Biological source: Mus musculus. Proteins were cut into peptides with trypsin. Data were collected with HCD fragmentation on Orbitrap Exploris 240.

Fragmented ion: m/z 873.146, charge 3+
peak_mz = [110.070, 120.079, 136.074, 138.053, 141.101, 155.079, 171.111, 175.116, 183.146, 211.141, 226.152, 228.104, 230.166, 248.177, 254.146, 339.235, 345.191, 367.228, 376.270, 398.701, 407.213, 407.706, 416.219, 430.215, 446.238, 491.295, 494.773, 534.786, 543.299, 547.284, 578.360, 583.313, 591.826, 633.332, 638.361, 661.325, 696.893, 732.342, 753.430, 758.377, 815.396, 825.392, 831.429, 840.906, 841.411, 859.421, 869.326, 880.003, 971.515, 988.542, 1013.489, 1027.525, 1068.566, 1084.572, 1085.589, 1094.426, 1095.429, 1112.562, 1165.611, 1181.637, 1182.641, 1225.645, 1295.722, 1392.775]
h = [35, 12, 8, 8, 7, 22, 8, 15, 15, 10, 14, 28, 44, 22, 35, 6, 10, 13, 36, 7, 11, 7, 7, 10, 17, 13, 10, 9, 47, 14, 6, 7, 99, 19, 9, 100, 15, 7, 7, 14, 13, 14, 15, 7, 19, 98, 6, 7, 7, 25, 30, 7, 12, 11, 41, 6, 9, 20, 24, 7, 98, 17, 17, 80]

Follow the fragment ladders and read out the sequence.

The precursor appears at m/z 873.146 with charge 3+; its neutral mass is 2616.416 Da.

y fragments, read from the C-terminus, starting with one water and one proton (19.018):
y1 376.270: +357.252 = K(+229.16)
y? 988.542: +612.272 = residues not identified by this step
y? 1085.589: +97.047 = P
y? 1182.641: +97.052 = P
y? 1295.722: +113.081 = L/I
y? 1392.775: +97.053 = P
From the end of the y ladder to the whole peptide (MH+): 1224.65 = residues not identified by this step

Here is the b series, read from the N-terminus and starting from a proton (1.007):
b1 345.191: +344.184 = D with the terminal +229.16
b2 446.238: +101.047 = T
b3 547.284: +101.046 = T
b4 661.325: +114.041 = N
b5 758.377: +97.052 = P
b6 859.421: +101.044 = T
b8 1013.489: +154.068 = a gap that could be G + P
b9 1112.562: +99.073 = V
b10 1225.645: +113.083 = L/I

Reading, N- to C-terminus: [TMT6plex]-DTTNPT<154.068>VLPLPP<612.272>K[TMT6plex] (unresolved stretches are given as masses). L stands for leucine or isoleucine, which have the same mass.

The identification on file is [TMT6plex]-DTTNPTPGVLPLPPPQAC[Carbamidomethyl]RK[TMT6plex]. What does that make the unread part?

- PG: calculated 154.074, observed 154.068
- PQAC[Carbamidomethyl]R: calculated 612.280, observed 612.272
Total: 2616.446 Da calculated, 2616.416 Da from the precursor.

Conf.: 0.99
Peak annotations:
376.270,y1 +K[TMT6plex]
988.542,y6
494.773,y6++
1085.589,y7 +P
543.299,y7++
1182.641,y8 +P
591.826,y8++
1295.722,y9 +L
1392.775,y10 +P
696.893,y10++
753.430,y11++ +L
880.003,y14++ +PGV
345.191,b1 +[TMT6plex]-D
446.238,b2 +T
547.284,b3 +T
661.325,b4 +N
758.377,b5 +P
859.421,b6 +T
1013.489,b8 +PG
1112.562,b9 +V
1225.645,b10 +L
971.515,y6-NH3
1068.566,y7-NH3
534.786,y7-NH3++
1165.611,y8-NH3
583.313,y8-NH3++
841.411,b6-H2O
633.332,a4
831.429,a6
1084.572,a9
155.079,internal-PG
183.146,internal-LP-CO
211.141,internal-LP
254.146,internal-PGV
367.228,internal-PGVL
230.166,whole tag